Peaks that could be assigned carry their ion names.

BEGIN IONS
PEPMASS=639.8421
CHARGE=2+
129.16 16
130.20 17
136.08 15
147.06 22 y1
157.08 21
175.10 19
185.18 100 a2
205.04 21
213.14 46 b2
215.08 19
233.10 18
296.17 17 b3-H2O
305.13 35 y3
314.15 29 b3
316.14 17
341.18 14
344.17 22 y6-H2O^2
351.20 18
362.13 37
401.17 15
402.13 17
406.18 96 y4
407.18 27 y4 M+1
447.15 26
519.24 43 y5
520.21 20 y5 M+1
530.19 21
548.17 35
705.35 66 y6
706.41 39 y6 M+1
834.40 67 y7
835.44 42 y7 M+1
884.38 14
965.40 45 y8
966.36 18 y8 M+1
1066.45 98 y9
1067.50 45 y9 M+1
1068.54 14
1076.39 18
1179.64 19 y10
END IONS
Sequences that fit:
#1 VLTMEWITGTK, 0.99
Elemental formula: C58H95N13O17S
Monoisotopic mass: 1277.6690 Da
Error: +0.5 ppm
Share of listed intensity explained: 70%
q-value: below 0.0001
Organism: Trichodesmium erythraeum
Residues whose order the peaks leave open: G9-T10

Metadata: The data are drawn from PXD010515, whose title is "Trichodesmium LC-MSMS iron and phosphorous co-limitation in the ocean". The sample comes from Trichodesmium erythraeum IMS101. The sample: strain: IMS101. Peptides were produced with trypsin as the protease. The instrument was Orbitrap Fusion. Low-resolution MS/MS; allow 0.5 m/z on fragment masses.